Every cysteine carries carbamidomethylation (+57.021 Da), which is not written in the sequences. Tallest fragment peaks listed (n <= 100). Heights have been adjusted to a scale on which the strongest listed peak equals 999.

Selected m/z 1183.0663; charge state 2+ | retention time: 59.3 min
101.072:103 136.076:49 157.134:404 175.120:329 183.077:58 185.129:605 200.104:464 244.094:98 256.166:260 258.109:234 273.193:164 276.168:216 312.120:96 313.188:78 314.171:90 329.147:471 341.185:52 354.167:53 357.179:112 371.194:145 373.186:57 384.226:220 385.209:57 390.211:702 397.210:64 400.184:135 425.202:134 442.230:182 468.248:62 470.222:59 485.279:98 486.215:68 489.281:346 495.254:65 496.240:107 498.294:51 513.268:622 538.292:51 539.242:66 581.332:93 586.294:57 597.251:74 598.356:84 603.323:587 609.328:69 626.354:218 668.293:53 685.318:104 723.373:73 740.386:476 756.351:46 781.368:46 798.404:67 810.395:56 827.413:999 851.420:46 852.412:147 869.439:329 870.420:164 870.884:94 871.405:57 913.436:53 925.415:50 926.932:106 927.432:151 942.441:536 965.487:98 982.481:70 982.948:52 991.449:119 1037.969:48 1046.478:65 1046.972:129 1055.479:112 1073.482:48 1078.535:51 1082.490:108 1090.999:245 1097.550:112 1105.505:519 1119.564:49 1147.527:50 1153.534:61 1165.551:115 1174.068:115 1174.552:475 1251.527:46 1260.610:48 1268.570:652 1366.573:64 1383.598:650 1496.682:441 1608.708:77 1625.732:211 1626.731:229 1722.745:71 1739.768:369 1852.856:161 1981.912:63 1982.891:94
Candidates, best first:
* AIAQELNELDYYDSHNVNTR (secure, 99%)
Mods: none
Formula: C101H153N29O37
Calculated monoisotopic mass: 2364.0982 Da
Precursor mass error: +8.4 ppm
Matched intensity: 80%
Bonds covered: 17 of 19
Protein's organism: Homo sapiens
Precursor neutral mass: 2364.118 Da
Specificity: one end was not made by the enzyme
Order not shown by the fragments: A1-I2, N7-E8
What each peak is:
101.072  Imm-Q
136.076  Imm-Y
157.134  a2
175.120  y1
185.129  b2
200.104  internal-AQ
244.094  internal-NE
256.166  b3
258.109  internal-QE
276.168  y2
313.188  internal-IAQ
329.147  internal-AQE
357.179  internal-ELN
371.194  internal-QEL
373.186  y3-NH3
384.226  b4
390.211  y3
442.230  internal-IAQE
489.281  y4
495.254  b5-H2O
496.240  b5-NH3
513.268  b5
586.294  y5-NH3
598.356  a6
603.323  y5
609.328  b6-NH3
626.354  b6
723.373  b7-NH3
810.395  y7-NH3
827.413  y7
852.412  b8-NH3
869.439  b8
925.415  y8-NH3
926.932  y15++
927.432  y15++ iso1
942.441  y8
991.449  y16++
1046.478  y17-H2O++
1046.972  y17-NH3++
1055.479  y17++
1082.490  y18-NH3++
1090.999  y18++
1097.550  b10
1105.505  y9
1174.552  prec-NH3++
1260.610  b11
1268.570  y10
1366.573  y11-NH3
1383.598  y11
1496.682  y12
1608.708  b14-NH3
1625.732  b14
1626.731  b14 iso1
1722.745  y14-NH3
1739.768  y14
1852.856  y15
1981.912  y16

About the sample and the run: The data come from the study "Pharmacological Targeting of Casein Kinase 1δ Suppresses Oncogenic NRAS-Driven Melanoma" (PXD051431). Sample from Homo sapiens. Experimental condition: strain: SK-MEL-103; material: cells; treatment: bait: FLAG-S-NRAS Q61R; extract: tandem affinity purification (anti-FLAG then S-protein). Proteolysis: trypsin. Tandem mass spectra were obtained on Q Exactive by means of HCD fragmentation.